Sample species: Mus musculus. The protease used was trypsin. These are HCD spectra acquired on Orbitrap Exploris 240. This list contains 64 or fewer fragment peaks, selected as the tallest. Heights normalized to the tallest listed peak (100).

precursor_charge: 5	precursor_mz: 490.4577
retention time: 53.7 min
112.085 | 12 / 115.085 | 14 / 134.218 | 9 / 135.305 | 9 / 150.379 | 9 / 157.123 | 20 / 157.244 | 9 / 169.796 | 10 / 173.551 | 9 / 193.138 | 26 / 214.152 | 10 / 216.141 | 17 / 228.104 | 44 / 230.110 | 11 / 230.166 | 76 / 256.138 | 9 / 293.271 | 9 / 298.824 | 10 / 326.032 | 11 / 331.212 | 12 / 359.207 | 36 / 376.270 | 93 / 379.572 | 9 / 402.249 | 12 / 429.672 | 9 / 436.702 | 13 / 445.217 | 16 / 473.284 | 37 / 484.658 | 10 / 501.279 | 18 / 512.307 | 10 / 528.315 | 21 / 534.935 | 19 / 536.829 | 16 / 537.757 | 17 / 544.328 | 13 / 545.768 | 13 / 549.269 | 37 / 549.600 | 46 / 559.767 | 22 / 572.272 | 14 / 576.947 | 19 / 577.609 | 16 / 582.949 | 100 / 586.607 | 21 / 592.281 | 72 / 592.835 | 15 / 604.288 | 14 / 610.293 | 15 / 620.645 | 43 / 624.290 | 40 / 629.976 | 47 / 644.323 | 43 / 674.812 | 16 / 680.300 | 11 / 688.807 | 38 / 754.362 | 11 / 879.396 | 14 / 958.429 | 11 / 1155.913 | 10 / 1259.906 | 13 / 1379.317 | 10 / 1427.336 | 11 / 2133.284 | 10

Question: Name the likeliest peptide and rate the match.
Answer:
* (+229.16)-EMNERTQEELRELANK(+229.16) | 0.99

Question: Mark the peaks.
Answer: y1 (376.270); y7++ (536.829); b1 (359.207); b3 (604.288); b5++ (445.217); b7++ (559.767); b8++ (624.290); b9++ (688.807); b11+++ (549.269); b12+++ (592.281); b13+++ (629.976); y2-NH3 (473.284); y7-NH3++ (528.315); y8-NH3++ (592.835); b5-NH3++ (436.702); b9-NH3++ (680.300); a1 (331.212); int(LREL) (512.307); imm(R-NH3) (112.085); intact tag (230.166); b11+++ 13C (549.600)

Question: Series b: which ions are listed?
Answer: b1, b3, b5, b7, b8, b9, b11, b12 and b13.

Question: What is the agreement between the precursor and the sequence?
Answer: Against the calculated m/z of 490.4642, the error is -13.2 ppm.

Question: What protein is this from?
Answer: Sarcolemmal membrane-associated protein (Slmap, Q3URD3), residues 291 to 306.